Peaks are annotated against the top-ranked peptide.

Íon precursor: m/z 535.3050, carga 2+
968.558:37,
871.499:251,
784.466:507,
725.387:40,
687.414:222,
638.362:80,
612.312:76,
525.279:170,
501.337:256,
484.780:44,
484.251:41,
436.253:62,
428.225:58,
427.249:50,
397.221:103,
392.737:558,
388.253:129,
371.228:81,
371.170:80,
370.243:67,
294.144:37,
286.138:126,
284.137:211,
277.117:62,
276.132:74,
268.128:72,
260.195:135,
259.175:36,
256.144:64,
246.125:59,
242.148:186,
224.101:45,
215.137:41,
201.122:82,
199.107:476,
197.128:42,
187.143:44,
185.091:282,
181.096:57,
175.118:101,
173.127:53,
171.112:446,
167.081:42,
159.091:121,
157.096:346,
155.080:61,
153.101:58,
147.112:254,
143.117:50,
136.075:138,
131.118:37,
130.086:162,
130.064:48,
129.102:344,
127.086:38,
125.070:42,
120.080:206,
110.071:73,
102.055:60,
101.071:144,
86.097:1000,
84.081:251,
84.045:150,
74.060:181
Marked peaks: 147.112 y1 +K, 260.195 y2 +I, 388.253 y3 +Q, 501.337 y4 +L, 687.414 y5 +W, 784.466 y6 +P, 392.737 y6^2+, 871.499 y7 +S, 436.253 y7^2+, 968.558 y8 +P, 484.780 y8^2+, 199.107 b2 +TP, 286.138 b3 +S, 129.102 y1-H2O, 130.086 y1-NH3, 370.243 y3-H2O, 371.228 y3-NH3, 427.249 y7-H2O^2+, 181.096 b2-H2O, 268.128 b3-H2O, 74.060 a1, 171.112 a2, 157.096 internal PS-CO, 167.081 internal PS-H2O, 185.091 internal PS, 242.148 internal LQ, 256.144 internal PW-CO, 284.137 internal PW, 371.170 internal SPW, 397.221 internal PWL, 428.225 internal WLQ, 484.251 internal SPWL, 525.279 internal PWLQ, 638.362 internal PWLQI, 84.045 Q-NH3 immonium, 84.081 K-NH3 immonium, 86.097 L/I immonium, 101.071 Q immonium, 159.091 W immonium
Assignment: TPSPWLQIK (very strong)
Mods: none
Monoisotopic mass: 1068.5968 Da
Share of listed intensity explained: 83%
Bonds covered: 8 of 8
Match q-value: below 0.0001
Species: Phaeodactylum tricornutum
Order taken from the database: none

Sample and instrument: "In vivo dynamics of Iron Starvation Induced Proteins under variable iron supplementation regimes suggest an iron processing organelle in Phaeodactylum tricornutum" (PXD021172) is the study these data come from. Source species: Phaeodactylum tricornutum. Experimental condition: material: cells. Cleavage enzyme: trypsin. Spectra were acquired on Q Exactive Plus.